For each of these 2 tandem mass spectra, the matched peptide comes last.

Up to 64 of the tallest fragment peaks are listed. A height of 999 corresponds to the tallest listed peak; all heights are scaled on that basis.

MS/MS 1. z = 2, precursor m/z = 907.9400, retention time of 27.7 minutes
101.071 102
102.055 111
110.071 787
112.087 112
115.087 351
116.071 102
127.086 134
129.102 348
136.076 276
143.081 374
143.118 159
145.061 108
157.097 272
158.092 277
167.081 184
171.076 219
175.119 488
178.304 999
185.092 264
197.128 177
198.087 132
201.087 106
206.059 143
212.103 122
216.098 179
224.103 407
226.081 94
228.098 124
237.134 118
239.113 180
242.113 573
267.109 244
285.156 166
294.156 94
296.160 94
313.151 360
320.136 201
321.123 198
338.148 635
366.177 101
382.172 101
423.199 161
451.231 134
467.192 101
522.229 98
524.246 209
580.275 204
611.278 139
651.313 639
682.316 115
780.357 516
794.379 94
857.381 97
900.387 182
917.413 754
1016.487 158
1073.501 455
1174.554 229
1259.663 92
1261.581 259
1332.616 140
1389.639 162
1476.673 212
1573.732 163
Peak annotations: 175.119 = y1 +R; 338.148 = y2 +M(diox); 467.192 = y3 +E; 580.275 = y4 +L; 651.313 = y5 +A; 780.357 = y6 +E; 917.413 = y7 +H; 1016.487 = y8 +V; 1073.501 = y9 +G; 1174.554 = y10 +T; 1261.581 = y11 +S; 1332.616 = y12 +A; 1389.639 = y13 +G; 1476.673 = y14 +S; 1573.732 = y15 +P; 143.081 = b2 +AA; 158.092 = y1-NH3; 320.136 = y2-H2O; 321.123 = y2-NH3; 900.387 = y7-NH3; 115.087 = a2; 129.102 = int GV-CO; 145.061 = int SG; 157.097 = int GV; 167.081 = int PS-H2O; 185.092 = int PS; 197.128 = int VP; 198.087 = int SGA-H2O; 201.087 = int EA; 216.098 = int SGA; 224.103 = int PSG-H2O; 237.134 = int VH; 239.113 = int HE-CO; 242.113 = int PSG; 267.109 = int HE; 294.156 = int GVH; 313.151 = int PSGA; 366.177 = int VHE; 423.199 = int GVHE; 451.231 = int HEAL; 102.055 = imm. E; 110.071 = imm. H; 112.087 = imm. R-NH3
Peptide matches:
- AAVPSGASTGVHEALEM(diox)R - very likely, 90%
Backbone bonds with an ion: 16 of 17; Residues whose order the peaks leave open: none

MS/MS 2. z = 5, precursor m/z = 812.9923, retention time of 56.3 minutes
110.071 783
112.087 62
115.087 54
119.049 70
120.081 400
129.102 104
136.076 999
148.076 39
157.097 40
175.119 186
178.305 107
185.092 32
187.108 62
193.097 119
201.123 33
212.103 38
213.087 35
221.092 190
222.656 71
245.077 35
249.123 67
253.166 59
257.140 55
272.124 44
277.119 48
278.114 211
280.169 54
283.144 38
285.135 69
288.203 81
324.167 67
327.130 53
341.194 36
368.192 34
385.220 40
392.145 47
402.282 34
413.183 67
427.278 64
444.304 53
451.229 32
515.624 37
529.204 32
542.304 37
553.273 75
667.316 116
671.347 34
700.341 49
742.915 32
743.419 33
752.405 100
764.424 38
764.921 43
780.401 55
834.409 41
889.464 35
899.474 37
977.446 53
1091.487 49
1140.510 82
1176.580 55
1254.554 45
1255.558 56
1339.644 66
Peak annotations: 175.119 = y1 +R; 288.203 = y2 +I; 444.304 = y3 +R; 222.656 = y3 2+; 280.169 = y4 2+ +D; 221.092 = b2 +YG; 278.114 = b3 +G; 1140.510 = b10; 1254.554 = b11 +N; 427.278 = y3-NH3; 542.304 = y4-NH3; 671.347 = y5-NH3; 834.409 = y6-NH3; 193.097 = a2; 129.102 = int GV-CO; 157.097 = int GV; 185.092 = int PS; 213.087 = int PD; 245.077 = int ED; 249.123 = int FE-CO; 257.140 = int HF-CO; 272.124 = int VDG; 277.119 = int FE; 285.135 = int HF; 327.130 = int PDN; 341.194 = int PSR; 385.220 = int DIR; 392.145 = int FED; 529.204 = int HFED; 553.273 = int PSRPD; 667.316 = int PSRPDN; 110.071 = imm. H; 112.087 = imm. R-NH3; 120.081 = imm. F; 136.076 = imm. Y; 1255.558 = b11 isotope
Peptide matches:
- YGGYFPSRPDNIHFEDVDGVADIRDM(ox)LLYEDRIR isolated at M+1 - very likely, 85%
Backbone bonds with an ion: 8 of 33; Residues whose order the peaks leave open: Y1-G2, Y4-D10, I12-E30

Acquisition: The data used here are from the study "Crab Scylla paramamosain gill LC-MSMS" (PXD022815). The sample material stems from Scylla paramamosain. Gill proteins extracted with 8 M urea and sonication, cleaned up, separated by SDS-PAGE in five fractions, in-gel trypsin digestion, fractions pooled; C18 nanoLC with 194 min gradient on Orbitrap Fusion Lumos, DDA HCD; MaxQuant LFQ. For digestion, trypsin was used. Data were collected with HCD fragmentation on Orbitrap Fusion Lumos.